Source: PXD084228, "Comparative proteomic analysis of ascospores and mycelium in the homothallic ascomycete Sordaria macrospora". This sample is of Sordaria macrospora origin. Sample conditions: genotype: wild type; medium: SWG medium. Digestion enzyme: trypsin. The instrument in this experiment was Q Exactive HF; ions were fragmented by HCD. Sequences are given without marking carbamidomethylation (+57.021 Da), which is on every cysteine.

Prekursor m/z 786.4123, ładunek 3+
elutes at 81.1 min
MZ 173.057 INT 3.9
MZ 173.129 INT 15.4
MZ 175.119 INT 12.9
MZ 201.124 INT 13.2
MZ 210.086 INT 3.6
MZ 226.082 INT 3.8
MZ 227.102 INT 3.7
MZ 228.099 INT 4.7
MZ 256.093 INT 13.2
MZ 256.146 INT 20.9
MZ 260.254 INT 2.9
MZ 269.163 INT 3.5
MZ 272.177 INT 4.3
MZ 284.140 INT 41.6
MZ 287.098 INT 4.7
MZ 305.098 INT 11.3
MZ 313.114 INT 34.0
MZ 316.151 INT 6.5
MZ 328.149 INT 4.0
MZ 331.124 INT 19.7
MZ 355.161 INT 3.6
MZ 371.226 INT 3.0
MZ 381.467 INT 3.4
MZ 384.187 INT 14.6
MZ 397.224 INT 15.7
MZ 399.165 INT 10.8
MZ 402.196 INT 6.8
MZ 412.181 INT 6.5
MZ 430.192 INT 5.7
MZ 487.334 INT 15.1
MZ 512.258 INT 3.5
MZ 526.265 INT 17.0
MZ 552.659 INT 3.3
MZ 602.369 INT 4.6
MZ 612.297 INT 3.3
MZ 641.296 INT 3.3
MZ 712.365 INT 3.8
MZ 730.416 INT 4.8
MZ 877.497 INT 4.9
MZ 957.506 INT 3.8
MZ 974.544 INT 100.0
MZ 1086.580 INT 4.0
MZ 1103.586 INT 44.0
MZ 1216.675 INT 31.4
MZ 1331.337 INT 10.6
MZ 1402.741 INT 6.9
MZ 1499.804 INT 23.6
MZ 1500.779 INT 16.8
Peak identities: y1 = 175.119, y4 = 487.334, y5 = 602.369, y6 = 730.416, y7 = 877.497, y8 = 974.544, y9 = 1103.586, y10 = 1216.675, y11 = 1402.741, y12 = 1499.804, b2 = 173.057, b4 = 331.124, b5 = 430.192, y8-NH3 = 957.506, b3-H2O = 256.093, b4-H2O = 313.114, b5-H2O = 412.181, b7-H2O = 612.297, int. LS-CO = 173.129, int. LS = 201.124, int. EP = 227.102, int. PW-CO = 256.146, int. PW = 284.140, int. SID = 316.151, int. PWL = 397.224, int. DPW = 399.165, int. PWLE = 526.265
Proposed sequence: DGTGVLSIDPWLEPFQDALKR
Chance of being right: 99%
Chemical formula: C107H165N27O33
Calculated monoisotopic mass: 2356.2063 Da
Precursor error: +3.7 ppm
Explained intensity: 80%
Source protein: 1,4-alpha-glucan-branching enzyme (SMACR_04163, A0A8S8ZS78)
Residues: 27-47
Taxon: Sordaria macrospora
Neutral mass: 2356.215 Da